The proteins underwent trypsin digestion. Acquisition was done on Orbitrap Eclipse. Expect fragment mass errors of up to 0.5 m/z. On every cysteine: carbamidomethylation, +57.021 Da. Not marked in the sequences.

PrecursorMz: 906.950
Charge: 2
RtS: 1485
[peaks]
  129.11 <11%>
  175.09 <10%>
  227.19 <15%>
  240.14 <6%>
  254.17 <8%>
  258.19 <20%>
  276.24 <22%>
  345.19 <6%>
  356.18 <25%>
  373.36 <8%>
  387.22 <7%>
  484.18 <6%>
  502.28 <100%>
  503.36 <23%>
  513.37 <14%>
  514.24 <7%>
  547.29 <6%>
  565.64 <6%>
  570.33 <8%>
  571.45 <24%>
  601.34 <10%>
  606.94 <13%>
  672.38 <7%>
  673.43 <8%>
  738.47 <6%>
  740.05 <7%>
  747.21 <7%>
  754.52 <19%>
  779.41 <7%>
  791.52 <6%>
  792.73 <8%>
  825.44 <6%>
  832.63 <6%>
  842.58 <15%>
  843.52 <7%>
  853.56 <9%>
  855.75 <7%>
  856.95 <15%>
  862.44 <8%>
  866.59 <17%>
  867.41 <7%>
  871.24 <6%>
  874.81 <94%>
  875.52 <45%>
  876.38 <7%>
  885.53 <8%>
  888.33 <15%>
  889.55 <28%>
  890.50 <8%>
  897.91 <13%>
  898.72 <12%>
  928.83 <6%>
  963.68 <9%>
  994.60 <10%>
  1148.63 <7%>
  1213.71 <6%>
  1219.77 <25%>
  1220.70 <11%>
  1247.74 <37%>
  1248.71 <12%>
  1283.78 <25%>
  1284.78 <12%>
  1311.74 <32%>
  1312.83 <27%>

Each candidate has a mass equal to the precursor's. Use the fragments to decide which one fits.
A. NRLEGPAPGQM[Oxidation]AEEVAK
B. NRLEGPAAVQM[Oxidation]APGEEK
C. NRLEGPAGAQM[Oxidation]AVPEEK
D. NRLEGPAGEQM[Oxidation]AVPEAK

(C)
Tally of matched b and y ions: 3 for A, 5 for B, 12 for C and 4 for D.

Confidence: 99%
Ions assigned: 276.24 -> y2, 502.28 -> y4, 601.34 -> y5, 672.38 -> y6, 513.37 -> b4, 570.33 -> b5, 738.47 -> b7, 866.59 -> b9, 994.60 -> b10, 571.45 -> b11(2+), 606.94 -> b12(2+), 1311.74 -> b13, 129.11 -> y1-H2O, 258.19 -> y2-H2O, 387.22 -> y3-H2O, 254.17 -> b2-NH3, 356.18 -> a3, 897.91 -> precursor-H2O(2+), 503.36 -> y4 isotope, 867.41 -> b9 isotope, 1312.83 -> b13 isotope